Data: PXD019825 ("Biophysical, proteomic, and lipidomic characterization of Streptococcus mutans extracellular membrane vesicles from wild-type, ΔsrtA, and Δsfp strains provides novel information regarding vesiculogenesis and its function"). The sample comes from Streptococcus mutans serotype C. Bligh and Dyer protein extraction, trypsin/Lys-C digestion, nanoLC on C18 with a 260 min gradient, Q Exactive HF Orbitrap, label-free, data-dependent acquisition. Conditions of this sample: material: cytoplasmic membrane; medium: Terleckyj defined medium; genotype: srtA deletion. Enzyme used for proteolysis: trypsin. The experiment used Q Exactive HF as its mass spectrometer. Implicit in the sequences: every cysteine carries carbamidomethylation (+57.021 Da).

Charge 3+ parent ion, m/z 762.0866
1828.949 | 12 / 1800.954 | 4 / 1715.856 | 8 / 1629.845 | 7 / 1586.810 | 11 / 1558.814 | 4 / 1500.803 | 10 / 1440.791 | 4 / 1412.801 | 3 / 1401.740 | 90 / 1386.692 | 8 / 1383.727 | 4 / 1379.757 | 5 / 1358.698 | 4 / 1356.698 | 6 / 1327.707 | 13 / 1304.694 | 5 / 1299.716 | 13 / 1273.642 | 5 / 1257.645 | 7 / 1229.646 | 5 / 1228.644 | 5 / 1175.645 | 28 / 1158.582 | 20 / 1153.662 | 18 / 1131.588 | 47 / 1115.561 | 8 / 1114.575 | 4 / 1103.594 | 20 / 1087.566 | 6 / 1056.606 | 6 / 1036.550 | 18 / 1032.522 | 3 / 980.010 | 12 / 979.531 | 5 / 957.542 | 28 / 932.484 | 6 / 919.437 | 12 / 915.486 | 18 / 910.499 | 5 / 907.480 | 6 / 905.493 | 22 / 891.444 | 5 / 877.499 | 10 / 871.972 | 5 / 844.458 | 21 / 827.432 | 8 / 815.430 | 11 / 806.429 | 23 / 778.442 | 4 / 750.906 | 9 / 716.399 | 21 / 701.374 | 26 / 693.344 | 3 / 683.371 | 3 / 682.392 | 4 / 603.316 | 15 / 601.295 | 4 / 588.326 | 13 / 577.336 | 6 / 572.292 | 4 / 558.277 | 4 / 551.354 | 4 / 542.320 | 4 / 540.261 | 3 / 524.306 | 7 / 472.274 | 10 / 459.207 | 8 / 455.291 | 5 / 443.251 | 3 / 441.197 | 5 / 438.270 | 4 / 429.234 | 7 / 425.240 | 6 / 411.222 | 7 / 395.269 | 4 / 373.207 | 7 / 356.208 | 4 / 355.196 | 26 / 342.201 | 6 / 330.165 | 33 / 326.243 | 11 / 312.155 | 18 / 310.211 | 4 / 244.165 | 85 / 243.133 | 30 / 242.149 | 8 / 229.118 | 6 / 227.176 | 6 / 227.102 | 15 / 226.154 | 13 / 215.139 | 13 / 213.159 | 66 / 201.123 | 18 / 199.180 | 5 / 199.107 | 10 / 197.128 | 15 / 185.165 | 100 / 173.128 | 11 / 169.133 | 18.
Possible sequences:
#1 VILESIEVPEPVIQLMVEPK with a sodium ion in place of a proton (+21.982 Da); the site is not settled, 0.90
Neutral mass: 2283.238 Da
Peak assignments: a2 = 185.165; y12 = 1401.740; y2 = 244.165; b2 = 213.159; b10 = 1131.588; internal LES = 330.165; internal LE = 243.133; y8 = 957.542; y3-H2O = 355.196; y12²⁺ = 701.374; y14-H2O²⁺ = 806.429; y6 = 716.399; y7 = 844.458; a10 = 1103.594; y18²⁺ = 1036.550; internal LES-H2O = 312.155; internal VP-CO = 169.133; internal SI = 201.123; y10 = 1153.662; y16²⁺ = 915.486; internal EP = 227.102; y5 = 603.316; internal VP = 197.128; y2-H2O = 226.154; a12 = 1299.716; internal LE-CO = 215.139; b12 = 1327.707; y17²⁺ = 980.010; y14²⁺ = 815.430; internal SI-CO = 173.128; b3 = 326.243; internal EP-CO = 199.107; y13 = 1500.803; y4 = 472.274; y13²⁺ = 750.906; internal IQ = 242.149; y7-NH3 = 827.432; internal ESIE = 459.207; y3 = 373.207; y14 = 1629.845; b5-H2O = 524.306; internal SIEV = 429.234; y10²⁺ = 577.336; internal IL = 227.176; internal EV = 229.118; y9 = 1056.606; internal IEV = 342.201; y11 = 1304.694; internal IL-CO = 199.180; b11 iso1 = 1229.646; y15²⁺ = 871.972; b11 = 1228.644; internal PVIQ = 438.270; internal PVIQL = 551.354; b13 = 1440.791; y12-H2O = 1383.727; internal PVI = 310.211; internal PVIQLM = 682.392; b5 = 542.320; internal ILES = 443.251; a13 = 1412.801